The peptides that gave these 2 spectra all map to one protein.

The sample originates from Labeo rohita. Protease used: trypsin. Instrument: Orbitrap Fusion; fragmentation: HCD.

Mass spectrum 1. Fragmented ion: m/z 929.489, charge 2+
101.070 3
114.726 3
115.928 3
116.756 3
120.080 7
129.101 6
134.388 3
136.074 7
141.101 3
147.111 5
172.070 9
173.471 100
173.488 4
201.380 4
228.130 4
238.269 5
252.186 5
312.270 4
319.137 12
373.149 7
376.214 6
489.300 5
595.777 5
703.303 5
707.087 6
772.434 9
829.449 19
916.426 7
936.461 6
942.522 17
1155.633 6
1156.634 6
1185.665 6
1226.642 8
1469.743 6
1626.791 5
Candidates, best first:
#1 [+43.0058]-QFANQANVIGPWIQTK (good, 90%)
Annotated peaks: 101.070 immonium Q | 120.080 immonium F | 129.101 y1-H2O | 147.111 y1 | 172.070 b1 | 319.137 b2 | 373.149 b3-NH3 | 376.214 y3 | 489.300 y4 | 703.303 b6 | 772.434 y6 | 829.449 y7 | 916.426 b8 | 942.522 y8 | 1155.633 y10 | 1156.634 y10 isotope

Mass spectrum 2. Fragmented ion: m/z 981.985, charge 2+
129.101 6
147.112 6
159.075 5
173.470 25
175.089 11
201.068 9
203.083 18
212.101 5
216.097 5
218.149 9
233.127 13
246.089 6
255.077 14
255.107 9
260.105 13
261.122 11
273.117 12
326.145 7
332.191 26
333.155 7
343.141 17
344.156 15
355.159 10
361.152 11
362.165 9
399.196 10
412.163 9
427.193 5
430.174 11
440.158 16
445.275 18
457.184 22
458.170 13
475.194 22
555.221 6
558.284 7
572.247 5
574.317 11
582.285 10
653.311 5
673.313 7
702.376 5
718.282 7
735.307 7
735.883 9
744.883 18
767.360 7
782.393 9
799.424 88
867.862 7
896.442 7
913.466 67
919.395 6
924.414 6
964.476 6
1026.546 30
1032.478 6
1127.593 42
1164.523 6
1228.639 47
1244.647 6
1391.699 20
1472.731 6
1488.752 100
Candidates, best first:
#1 MAGTNPYTTINPQEINAK (firm, 99%)
Annotated peaks: 129.101 y1-H2O | 147.112 y1 | 159.075 GT internal | 175.089 a2 | 203.083 b2 | 212.101 NP internal | 216.097 TN internal | 218.149 y2 | 233.127 PY-CO internal | 255.107 GTN-H2O internal | 260.105 b3 | 261.122 PY internal | 273.117 GTN internal | 332.191 y3 | 333.155 a4 | 343.141 b4-H2O | 344.156 AGTN internal | 355.159 PQE internal | 361.152 b4 | 362.165 PYT internal | 445.275 y4 | 457.184 b5-H2O | 458.170 b5-NH3 | 475.194 b5 | 555.221 b6-NH3 | 572.247 b6 | 574.317 y5 | 582.285 PQEIN internal | 702.376 y6 | 718.282 b7-NH3 | 735.307 b7 | 735.883 y13-H2O²⁺ | 744.883 y13²⁺ | 782.393 y7-NH3 | 799.424 y7 | 896.442 y8-NH3 | 913.466 y8 | 919.395 b9-H2O | 1026.546 y9 | 1032.478 b10-H2O | 1127.593 y10 | 1164.523 b11 | 1228.639 y11 | 1391.699 y12 | 1488.752 y13

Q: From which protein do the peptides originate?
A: Alpha-actinin-1 (H4Q32_009431, A0ABQ8M520).

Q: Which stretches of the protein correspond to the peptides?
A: MAGTNPYTTINPQEINAK (646-663), QFANQANVIGPWIQTK (694-709).

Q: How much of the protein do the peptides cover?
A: 3% coverage, from 34 of 1034 residues.